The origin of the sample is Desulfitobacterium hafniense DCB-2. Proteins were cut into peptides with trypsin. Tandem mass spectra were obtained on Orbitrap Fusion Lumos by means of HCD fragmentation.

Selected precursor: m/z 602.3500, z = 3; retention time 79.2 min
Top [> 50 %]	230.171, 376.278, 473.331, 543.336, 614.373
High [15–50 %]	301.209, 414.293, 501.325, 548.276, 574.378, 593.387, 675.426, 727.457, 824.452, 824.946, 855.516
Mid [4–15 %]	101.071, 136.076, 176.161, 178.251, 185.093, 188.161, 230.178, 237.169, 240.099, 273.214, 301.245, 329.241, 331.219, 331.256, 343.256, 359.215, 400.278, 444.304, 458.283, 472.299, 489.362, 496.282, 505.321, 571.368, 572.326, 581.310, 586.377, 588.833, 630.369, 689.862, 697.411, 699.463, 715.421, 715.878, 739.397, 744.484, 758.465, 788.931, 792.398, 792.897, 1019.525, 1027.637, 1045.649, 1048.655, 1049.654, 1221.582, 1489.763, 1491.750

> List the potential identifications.
(tmt)-AIEALQQM(ox)TTPK(tmt) (0.99)

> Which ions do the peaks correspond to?
101.071: imm(Q), 230.171: whole tag, 237.169: y2^2, 273.214: a1, 301.209: b1, 376.278: y1, 414.293: b2, 473.331: y2, 543.336: b3, 574.378: y3, 586.377: a4, 614.373: b4, 675.426: y4, 699.463: a5, 727.457: b5, 758.465: y5-CH4SO, 855.516: b6

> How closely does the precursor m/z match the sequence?
Against the calculated m/z of 602.3463, the error is +6.2 ppm.

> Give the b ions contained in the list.
b1, b2, b3, b4, b5 and b6.

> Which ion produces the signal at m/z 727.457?
The ion b5 gives the peak at m/z 727.457; it corresponds to the first 5 residues (AIEAL), charge 1+.

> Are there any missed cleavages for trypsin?
Zero.